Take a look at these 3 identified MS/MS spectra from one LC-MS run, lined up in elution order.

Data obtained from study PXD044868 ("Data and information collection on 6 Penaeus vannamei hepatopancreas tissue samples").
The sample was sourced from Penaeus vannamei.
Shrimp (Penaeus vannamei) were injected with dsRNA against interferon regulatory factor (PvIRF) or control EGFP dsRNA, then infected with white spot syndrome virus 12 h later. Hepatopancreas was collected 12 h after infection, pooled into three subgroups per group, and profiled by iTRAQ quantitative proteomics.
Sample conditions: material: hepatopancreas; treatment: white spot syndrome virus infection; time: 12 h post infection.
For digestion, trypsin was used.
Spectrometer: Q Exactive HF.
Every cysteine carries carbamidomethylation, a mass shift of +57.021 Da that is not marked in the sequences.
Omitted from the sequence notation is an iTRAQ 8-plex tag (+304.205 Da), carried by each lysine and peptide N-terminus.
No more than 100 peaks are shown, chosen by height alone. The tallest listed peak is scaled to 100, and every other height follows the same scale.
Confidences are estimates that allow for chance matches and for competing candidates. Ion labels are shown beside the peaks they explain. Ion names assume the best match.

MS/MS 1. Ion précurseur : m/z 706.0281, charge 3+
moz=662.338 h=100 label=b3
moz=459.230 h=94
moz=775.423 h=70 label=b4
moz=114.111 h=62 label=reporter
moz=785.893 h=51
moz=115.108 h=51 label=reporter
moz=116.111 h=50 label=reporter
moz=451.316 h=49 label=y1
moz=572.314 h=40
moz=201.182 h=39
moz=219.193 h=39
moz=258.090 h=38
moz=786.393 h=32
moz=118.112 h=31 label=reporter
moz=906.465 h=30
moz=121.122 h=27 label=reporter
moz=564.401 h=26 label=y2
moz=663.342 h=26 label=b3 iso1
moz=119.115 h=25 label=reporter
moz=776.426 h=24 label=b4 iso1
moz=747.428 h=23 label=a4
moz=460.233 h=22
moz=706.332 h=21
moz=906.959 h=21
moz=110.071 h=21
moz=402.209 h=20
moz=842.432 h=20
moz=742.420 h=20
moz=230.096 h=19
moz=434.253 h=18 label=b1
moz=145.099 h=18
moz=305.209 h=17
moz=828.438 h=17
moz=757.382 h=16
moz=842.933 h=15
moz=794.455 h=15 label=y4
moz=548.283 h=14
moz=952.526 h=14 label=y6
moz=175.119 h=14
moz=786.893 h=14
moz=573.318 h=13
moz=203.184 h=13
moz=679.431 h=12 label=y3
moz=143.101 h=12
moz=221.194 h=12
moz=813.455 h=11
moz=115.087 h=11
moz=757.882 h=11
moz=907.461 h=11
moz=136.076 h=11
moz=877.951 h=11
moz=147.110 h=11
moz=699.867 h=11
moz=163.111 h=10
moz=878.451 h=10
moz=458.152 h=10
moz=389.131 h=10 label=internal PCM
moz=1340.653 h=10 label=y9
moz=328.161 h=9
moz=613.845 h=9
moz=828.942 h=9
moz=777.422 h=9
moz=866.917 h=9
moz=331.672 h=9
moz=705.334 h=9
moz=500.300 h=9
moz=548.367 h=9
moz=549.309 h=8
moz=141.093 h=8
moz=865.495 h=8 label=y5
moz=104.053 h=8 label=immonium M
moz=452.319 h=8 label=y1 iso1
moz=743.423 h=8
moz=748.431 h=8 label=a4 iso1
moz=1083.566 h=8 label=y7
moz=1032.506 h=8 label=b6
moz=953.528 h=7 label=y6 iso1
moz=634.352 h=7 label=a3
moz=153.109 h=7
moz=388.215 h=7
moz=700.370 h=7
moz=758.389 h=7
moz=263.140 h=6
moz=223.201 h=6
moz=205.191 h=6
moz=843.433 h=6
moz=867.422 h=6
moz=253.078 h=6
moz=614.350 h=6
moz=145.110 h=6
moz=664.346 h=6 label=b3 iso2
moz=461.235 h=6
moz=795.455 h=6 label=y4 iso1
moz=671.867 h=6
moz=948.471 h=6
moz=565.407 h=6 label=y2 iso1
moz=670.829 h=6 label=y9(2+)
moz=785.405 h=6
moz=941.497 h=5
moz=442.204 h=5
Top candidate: ENNIPCMSADDLK picked at isotope +1
ID confidence: 99%
Protein: Ribosomal protein (C7M84_018665, A0A3R7PEP7); Protein positions: 119-131; Order taken from the database: P5-C6

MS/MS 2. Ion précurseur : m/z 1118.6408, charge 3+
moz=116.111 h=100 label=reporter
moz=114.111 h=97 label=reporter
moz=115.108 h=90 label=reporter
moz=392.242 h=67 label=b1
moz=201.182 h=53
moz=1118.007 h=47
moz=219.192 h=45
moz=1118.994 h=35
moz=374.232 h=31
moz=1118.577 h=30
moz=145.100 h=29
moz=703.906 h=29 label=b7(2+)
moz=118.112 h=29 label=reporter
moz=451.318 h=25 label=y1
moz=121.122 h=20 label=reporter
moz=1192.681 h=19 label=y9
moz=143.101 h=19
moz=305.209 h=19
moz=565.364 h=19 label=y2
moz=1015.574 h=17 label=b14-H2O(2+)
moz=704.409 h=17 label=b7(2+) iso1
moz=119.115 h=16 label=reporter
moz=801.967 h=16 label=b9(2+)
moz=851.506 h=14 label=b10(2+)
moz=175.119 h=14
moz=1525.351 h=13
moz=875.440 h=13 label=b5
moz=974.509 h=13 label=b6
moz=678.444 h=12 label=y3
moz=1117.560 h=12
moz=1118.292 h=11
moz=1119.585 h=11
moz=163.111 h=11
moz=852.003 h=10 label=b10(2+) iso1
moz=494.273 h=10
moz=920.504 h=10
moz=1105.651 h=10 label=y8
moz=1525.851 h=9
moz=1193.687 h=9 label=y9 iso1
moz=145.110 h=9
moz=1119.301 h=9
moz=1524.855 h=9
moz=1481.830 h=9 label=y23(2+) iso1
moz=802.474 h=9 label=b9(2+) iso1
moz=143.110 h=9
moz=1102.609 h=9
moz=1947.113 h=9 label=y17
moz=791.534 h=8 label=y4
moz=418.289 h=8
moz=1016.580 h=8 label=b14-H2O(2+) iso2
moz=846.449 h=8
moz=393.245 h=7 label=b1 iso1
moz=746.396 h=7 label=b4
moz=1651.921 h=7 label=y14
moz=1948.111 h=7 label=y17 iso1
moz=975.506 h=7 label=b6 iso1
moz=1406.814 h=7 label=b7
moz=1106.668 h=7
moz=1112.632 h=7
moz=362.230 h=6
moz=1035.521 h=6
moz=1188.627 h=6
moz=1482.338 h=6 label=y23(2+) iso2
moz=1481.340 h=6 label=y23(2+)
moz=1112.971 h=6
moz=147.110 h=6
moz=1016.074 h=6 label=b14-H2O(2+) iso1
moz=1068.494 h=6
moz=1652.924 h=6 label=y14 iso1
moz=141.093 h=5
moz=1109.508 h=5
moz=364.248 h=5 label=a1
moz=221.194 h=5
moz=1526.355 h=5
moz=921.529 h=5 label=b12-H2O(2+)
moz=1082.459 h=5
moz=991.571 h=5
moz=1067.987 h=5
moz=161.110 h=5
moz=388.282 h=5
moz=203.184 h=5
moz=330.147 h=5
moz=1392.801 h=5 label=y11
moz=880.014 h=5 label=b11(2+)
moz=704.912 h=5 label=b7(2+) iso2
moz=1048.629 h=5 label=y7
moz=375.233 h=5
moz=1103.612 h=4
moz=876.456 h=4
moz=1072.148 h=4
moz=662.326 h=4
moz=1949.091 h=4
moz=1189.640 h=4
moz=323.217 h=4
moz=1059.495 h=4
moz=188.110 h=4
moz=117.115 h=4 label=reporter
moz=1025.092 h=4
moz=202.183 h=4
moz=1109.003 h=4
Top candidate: SPQEEVKPVVGTTSISGGAELLNK picked at isotope +1
ID confidence: 99%
Protein: Putative glutamyl-tRNA synthetase, cytoplasmic (C7M84_020511, A0A3R7P5C3); Protein positions: 833-856; Order taken from the database: P2-E4, P8-V9, S14-I15, G18-E20

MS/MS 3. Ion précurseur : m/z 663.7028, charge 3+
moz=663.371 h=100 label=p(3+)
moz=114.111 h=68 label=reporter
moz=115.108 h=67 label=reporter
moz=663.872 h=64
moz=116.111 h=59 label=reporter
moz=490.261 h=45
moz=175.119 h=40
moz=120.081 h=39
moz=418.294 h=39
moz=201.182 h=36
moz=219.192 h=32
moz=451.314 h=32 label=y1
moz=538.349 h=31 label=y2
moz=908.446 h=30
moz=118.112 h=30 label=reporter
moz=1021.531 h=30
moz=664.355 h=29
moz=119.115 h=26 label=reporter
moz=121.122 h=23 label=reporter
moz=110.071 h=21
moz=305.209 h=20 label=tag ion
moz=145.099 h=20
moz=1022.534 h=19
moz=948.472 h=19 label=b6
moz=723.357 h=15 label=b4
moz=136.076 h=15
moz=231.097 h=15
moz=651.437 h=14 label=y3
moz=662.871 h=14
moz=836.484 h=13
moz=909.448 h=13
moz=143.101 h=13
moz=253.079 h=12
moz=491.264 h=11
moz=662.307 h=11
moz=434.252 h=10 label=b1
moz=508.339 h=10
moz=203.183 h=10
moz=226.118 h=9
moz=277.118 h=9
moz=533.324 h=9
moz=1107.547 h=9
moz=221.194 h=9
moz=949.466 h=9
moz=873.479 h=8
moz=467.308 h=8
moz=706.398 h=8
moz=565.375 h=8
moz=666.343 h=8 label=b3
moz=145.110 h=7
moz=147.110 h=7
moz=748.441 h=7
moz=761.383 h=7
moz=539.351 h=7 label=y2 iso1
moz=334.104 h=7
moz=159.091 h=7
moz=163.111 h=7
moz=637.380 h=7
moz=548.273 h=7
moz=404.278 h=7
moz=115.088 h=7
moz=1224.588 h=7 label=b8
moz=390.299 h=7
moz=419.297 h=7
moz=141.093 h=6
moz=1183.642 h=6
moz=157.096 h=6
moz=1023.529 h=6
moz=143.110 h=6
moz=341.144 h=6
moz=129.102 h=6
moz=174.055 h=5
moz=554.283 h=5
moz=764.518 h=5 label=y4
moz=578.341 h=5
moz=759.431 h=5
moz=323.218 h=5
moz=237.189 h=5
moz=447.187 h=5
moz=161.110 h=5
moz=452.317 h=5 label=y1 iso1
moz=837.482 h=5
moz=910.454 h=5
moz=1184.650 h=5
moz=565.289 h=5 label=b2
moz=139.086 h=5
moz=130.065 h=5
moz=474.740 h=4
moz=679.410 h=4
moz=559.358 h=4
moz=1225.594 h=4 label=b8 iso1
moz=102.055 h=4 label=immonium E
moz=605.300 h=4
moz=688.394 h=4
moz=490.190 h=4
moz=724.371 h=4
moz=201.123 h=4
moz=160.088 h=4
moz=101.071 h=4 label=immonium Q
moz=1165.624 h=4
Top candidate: EMTGPQFELISK picked at isotope +1
ID confidence: 99%
Protein: FACT complex subunit SSRP1 (C7M84_006151, A0A423TG17); Protein positions: 308-319; Order taken from the database: P5-Q6, F7-E8